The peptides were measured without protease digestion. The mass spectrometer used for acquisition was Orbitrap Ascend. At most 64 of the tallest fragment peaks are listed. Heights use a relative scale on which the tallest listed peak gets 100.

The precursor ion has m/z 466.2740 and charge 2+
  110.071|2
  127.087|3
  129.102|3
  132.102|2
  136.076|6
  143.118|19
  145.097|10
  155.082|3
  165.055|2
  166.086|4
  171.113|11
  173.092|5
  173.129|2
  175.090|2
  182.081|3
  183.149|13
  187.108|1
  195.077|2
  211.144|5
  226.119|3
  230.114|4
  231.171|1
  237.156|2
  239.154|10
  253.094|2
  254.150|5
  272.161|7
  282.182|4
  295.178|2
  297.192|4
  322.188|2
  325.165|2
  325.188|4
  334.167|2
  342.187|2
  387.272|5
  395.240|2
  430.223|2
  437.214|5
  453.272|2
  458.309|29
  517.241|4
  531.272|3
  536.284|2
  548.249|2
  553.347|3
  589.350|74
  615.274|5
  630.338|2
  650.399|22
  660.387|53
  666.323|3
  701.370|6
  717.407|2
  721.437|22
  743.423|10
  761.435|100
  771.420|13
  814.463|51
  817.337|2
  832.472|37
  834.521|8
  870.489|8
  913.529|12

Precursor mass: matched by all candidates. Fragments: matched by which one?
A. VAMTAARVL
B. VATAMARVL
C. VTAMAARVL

Choose B, VATAMARVL.

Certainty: 0.99
Interpreted peaks: 761.44 is y7+ | 589.35 is y5+ | 660.39 is y6+ | 814.46 is y8-H2O+ | 832.47 is y8+ | 458.31 is y4+ | 143.12 is a2+ | 171.11 is b2+ | 743.42 is y7-H2O+ | 145.10 is int AT-CO | 272.16 is b3+ | 701.37 is b7+ | 387.27 is y3+ | 173.09 is int AT | 254.15 is b3-H2O+ | 325.19 is b4-H2O+ | 155.08 is int AT-H2O | 295.18 is y5++ | 132.10 is y1+ | 322.19 is y6-NH3++ | 342.19 is b7-H2O++ | 430.22 is int AMAR | 231.17 is y2+